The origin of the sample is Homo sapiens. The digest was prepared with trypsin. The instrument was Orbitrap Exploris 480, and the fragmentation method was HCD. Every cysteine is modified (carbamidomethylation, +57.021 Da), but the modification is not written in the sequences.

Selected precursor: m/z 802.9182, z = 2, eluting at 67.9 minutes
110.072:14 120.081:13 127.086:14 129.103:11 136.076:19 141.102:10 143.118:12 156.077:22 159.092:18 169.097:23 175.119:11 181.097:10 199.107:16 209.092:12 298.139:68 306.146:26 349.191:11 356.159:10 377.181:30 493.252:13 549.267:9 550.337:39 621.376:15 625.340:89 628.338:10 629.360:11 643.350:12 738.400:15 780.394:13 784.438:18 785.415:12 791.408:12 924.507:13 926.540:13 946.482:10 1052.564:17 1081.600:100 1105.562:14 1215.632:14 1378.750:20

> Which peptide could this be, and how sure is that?
EPPAEPSIYAPLAIH
Probability: 99%

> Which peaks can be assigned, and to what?
156.077 y1, 550.337 y5, 621.376 y6, 784.438 y7, 1081.600 y10, 1378.750 y13, 738.400 y14^2, 209.092 b2-H2O, 306.146 b3-H2O, 377.181 b4-H2O, 199.107 a2, 141.102 int(PA-CO), 169.097 int(PA), 298.139 int(PAE), 110.072 immonium H, 136.076 immonium Y

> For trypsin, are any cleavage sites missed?
Missed sites: 0.

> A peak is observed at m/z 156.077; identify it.
At m/z 156.077: y1, corresponding to the last residue (H), charge 1+.